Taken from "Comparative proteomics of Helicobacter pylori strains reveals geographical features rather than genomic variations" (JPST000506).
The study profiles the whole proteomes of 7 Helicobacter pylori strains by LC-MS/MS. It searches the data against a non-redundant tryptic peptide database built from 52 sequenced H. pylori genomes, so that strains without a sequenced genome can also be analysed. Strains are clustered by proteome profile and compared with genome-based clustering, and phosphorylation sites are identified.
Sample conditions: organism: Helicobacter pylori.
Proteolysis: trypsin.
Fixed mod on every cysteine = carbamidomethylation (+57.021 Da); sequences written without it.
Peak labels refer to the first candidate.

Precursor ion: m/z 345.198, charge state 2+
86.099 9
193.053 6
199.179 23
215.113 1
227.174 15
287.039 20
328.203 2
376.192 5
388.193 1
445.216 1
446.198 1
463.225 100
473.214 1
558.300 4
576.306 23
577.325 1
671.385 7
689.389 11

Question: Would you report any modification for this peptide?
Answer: No reportable modification.

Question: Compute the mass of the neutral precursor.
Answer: 688.381 Da, from (m/z − 1.00728) × 2.

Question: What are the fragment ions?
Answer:
* 376.19 = y(4)
* 463.23 = y(5) +S
* 576.31 = y(6) +L
* 227.17 = b(2) +IL
* 215.11 = y(2)-NH3
* 445.22 = y(5)-H2O
* 446.20 = y(5)-NH3
* 558.30 = y(6)-H2O
* 199.18 = a(2)
* 689.39 = p
* 388.19 = int(SGSR)
* 86.10 = L/I immonium

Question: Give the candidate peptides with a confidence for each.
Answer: ILSGSRG
Confidence: firm, 99%

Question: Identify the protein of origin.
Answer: Uncharacterized protein (F7218_04785, A0A086RTE3, Helicobacter pylori), residues 195 to 201 (other genes whose proteins hold it: 2).

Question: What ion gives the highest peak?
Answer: m/z 463.225 corresponds to y(5), i.e. the last 5 residues (SGSRG), charge 1+.

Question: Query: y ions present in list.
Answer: y4, y5 and y6.

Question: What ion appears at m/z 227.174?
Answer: At m/z 227.174 the ion is b(2), which denotes the first 2 residues (IL), charge 1+.